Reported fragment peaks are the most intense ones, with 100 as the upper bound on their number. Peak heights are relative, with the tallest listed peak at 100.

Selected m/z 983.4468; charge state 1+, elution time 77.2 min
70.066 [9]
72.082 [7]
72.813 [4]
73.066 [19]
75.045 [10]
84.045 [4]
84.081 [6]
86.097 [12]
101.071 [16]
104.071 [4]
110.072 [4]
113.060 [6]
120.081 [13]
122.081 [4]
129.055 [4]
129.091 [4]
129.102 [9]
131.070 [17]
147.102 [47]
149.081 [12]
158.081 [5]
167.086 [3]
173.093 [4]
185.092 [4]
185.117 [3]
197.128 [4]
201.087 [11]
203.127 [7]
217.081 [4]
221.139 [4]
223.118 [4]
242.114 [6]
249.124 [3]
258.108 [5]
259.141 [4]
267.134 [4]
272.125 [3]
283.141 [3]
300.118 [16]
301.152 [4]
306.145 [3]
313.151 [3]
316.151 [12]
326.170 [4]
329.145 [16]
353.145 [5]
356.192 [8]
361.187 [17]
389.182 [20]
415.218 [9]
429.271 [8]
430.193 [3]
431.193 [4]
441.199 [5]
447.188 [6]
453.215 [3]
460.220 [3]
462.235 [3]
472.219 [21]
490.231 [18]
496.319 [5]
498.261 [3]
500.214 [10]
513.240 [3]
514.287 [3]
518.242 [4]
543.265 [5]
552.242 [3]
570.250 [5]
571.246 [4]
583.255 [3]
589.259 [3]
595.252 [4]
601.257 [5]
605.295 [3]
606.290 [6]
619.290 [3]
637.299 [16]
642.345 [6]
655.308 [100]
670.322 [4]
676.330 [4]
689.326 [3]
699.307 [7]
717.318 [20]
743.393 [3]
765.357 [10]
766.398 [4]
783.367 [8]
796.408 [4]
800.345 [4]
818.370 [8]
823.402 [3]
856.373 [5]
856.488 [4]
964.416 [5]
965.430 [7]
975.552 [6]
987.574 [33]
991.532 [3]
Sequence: AEQPSGFTF
Confidence in the match: 99%
Modifications: none
Calculated mass: 982.4396 Da
Error: -0.1 ppm
Matched intensity: 39%
Bond coverage: 5 of 8
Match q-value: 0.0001
Protein match: Nucleolar protein 8 (NOL8, Q76FK4)
Species: Homo sapiens
Order not fixed by the main ion series: A1-E2, P4-G6
Fragment annotation: 70.066 imm P | 84.045 imm E-H2O | 101.071 imm Q | 120.081 imm F | 173.093 a2 | 201.087 b2 | 242.114 int. PSG | 249.124 y2-H2O | 267.134 y2 | 301.152 a3 | 306.145 int. GFT | 313.151 int. QPS | 329.145 b3 | 389.182 int. PSGF | 453.215 y4-H2O | 490.231 int. PSGFT | 552.242 b6-H2O | 570.250 b6 | 637.299 y6-H2O | 655.308 y6 | 689.326 a7 | 699.307 b7-H2O | 717.318 b7 | 765.357 y7-H2O | 783.367 y7 | 818.370 b8 | 965.430 prec-H2O

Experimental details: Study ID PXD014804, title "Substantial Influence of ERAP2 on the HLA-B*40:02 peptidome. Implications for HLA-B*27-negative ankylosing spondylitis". The biological material was derived from Homo sapiens. Sample conditions: strain: HMy2.C1R transfected with HLA-B*40:02; material: B lymphoblastoid cells; extract: HLA class I-bound peptides (W6/32 immunoaffinity, acid elution). A protease was not used on the sample before the peptides were measured. The fragmentation method was HCD, and the measurements were made on Q Exactive.